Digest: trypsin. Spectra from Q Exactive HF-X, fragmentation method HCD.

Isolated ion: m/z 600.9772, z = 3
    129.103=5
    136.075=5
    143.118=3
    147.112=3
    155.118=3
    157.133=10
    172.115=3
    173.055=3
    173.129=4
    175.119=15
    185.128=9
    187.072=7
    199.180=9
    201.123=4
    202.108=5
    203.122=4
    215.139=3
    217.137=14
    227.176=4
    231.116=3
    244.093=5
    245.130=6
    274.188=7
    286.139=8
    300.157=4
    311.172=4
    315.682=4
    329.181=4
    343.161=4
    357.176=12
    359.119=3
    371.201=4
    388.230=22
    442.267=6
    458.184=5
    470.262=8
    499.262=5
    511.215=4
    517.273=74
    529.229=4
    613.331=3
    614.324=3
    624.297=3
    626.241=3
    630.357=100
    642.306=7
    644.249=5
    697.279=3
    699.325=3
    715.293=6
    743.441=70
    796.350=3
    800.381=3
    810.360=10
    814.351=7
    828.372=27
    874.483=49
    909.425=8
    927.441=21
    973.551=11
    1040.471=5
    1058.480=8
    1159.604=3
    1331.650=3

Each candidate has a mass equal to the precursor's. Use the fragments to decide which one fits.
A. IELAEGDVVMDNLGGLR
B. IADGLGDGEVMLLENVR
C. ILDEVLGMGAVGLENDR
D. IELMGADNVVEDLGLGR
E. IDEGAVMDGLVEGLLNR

IADGLGDGEVMLLENVR, candidate B. Matched b and y fragment ions: 2 for A, 19 for B, 2 for C, 3 for D and 1 for E.

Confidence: 99%
Identified fragments: y1 175.119, y2 274.188, y3 388.230, y4 517.273, y5 630.357, y5++ 315.682, y6 743.441, y7 874.483, y8 973.551, y10 1159.604, b2 185.128, b3 300.157, b4 357.176, b5 470.262, b7 642.306, b8 699.325, b9 828.372, b10 927.441, b11 1058.480, y3-NH3 371.201, y4-H2O 499.262, y5-NH3 613.331, y15-NH3++ 800.381, b7-H2O 624.297, b9-H2O 810.360, b10-H2O 909.425, b11-H2O 1040.471, a2 157.133, a4 329.181, a5 442.267, DG internal 173.055, AD internal 187.072, LL-CO internal 199.180, VM-CO internal 203.122, ML-CO internal 217.137, LL internal 227.176, VM internal 231.116, EN internal 244.093, ML internal 245.130, DGL internal 286.139, ENV internal 343.161, GDGE internal 359.119